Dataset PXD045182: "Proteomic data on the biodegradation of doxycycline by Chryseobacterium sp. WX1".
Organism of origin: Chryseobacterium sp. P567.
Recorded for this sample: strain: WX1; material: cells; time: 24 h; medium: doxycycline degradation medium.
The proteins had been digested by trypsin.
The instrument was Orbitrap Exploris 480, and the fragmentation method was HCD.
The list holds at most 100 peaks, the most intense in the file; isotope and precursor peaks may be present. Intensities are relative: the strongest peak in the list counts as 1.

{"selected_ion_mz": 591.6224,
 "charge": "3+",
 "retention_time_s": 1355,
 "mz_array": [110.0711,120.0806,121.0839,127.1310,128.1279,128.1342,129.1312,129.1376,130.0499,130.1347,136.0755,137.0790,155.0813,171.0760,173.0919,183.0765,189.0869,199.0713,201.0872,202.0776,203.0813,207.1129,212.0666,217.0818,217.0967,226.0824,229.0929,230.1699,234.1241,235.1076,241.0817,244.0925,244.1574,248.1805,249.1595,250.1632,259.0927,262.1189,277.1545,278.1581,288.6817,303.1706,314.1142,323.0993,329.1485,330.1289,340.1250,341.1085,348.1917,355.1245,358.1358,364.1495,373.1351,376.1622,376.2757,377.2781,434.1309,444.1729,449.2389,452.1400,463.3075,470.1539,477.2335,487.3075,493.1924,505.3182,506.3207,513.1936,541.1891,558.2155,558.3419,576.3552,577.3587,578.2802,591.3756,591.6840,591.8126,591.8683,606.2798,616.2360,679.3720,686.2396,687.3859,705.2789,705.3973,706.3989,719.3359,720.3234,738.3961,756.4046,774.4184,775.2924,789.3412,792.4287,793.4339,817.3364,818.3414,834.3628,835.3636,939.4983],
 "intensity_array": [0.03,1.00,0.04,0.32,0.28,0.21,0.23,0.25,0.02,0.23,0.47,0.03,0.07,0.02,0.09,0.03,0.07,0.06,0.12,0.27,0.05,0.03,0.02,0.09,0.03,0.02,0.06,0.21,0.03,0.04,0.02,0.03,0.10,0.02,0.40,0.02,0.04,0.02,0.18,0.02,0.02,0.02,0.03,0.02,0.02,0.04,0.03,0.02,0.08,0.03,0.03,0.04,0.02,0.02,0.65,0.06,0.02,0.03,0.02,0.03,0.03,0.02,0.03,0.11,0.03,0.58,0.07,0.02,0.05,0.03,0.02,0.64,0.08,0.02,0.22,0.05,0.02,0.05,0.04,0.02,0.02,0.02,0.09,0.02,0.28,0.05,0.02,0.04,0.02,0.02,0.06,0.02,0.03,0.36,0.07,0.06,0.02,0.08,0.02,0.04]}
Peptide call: LYAEENNFSEAEK[+229.1629]
Chance of being right: 99%
PTMs: a TMT 6/10/11-plex tag on K13
Molecular formula: C75[13C]4H118N17[15N]O28
Monoisotopic mass: 1771.8467 Da
Explained intensity: 87%
From protein: Tetratricopeptide repeat protein (EU348_00025, A0A411DH07)
Precursor neutral mass: 1771.845 Da
Order not fixed by the main ion series: L1-Y2
Fragment assignments:
120.0806 → imm F
121.0839 → imm F 13C
127.1310 → reporter
128.1279 → reporter
128.1342 → reporter
129.1312 → reporter
129.1376 → reporter
130.1347 → reporter
136.0755 → imm Y
137.0790 → imm Y 13C
173.0919 → internal-AE-CO
183.0765 → internal-AE-H2O
189.0869 → internal-SE-CO
199.0713 → internal-SE-H2O
201.0872 → internal-AE
207.1129 → internal-YA-CO
217.0818 → internal-SE
226.0824 → internal-EN-H2O
229.0929 → internal-NN
230.1699 → cleaved tag
234.1241 → internal-NF-CO
235.1076 → internal-YA
241.0817 → internal-EE-H2O
244.0925 → internal-EN
244.1574 → y2-H2O^2
249.1595 → a2
250.1632 → a2 13C
259.0927 → internal-EE
262.1189 → internal-NF
277.1545 → b2
278.1581 → b2 13C
288.6817 → y3^2
330.1289 → internal-AEE
340.1250 → internal-ENN-H2O
348.1917 → b3
355.1245 → internal-EEN-H2O
358.1358 → internal-ENN
364.1495 → internal-YAE
373.1351 → internal-EEN
376.1622 → internal-NNF
376.2757 → y1
377.2781 → y1 13C
444.1729 → internal-AEEN
449.2389 → a4
477.2335 → b4
487.3075 → y2-H2O
493.1924 → internal-YAEE
505.3182 → y2
506.3207 → y2 13C
558.3419 → y3-H2O
576.3552 → y3
577.3587 → y3 13C
578.2802 → a5
606.2798 → b5
687.3859 → y4-H2O
705.3973 → y4
706.3989 → y4 13C
720.3234 → b6
774.4184 → y5-H2O
792.4287 → y5
793.4339 → y5 13C
817.3364 → b7-NH3
818.3414 → b7-NH3 13C
834.3628 → b7
835.3636 → b7 13C
939.4983 → y6